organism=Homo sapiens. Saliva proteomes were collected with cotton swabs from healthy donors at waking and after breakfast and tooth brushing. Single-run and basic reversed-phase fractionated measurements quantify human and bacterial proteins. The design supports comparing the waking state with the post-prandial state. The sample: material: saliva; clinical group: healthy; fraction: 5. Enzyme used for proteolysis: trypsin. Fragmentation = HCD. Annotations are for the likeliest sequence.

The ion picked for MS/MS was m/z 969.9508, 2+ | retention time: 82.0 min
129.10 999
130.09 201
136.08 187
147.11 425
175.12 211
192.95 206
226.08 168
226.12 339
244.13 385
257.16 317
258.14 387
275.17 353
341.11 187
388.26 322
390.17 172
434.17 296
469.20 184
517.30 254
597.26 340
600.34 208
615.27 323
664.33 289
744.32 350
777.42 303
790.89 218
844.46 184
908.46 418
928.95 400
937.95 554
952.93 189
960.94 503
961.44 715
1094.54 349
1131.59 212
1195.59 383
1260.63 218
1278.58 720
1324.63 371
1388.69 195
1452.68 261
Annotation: 147.11 y1; 275.17 y2; 388.26 y3; 517.30 y4; 664.33 y5; 777.42 y6; 908.46 y7; 1094.54 y8; 1195.59 y9; 1324.63 y10; 1452.68 y11; 790.89 y12^2; 615.27 b5; 744.32 b6; 129.10 y1-H2O; 130.09 y1-NH3; 257.16 y2-H2O; 258.14 y2-NH3; 600.34 y5-CH4SO; 844.46 y7-CH4SO; 1131.59 y9-CH4SO; 1260.63 y10-CH4SO; 1388.69 y11-CH4SO; 226.08 b2-H2O; 341.11 b3-H2O; 469.20 b4-H2O; 597.26 b5-H2O; 937.95 precursor-CH4SO^2; 960.94 precursor-H2O^2; 961.44 precursor-NH3^2; 244.13 int DK; 390.17 int LM[Oxidation]E
Match: ENDKQETWMLM[Oxidation]ELQK (near certain, 99%)
Modified residues: oxidation on M11; Formula: C82H131N21O29S2; Monoisotopic mass: 1937.8863 Da; Precursor error: +0.4 ppm; Precursor neutral mass: 1937.887 Da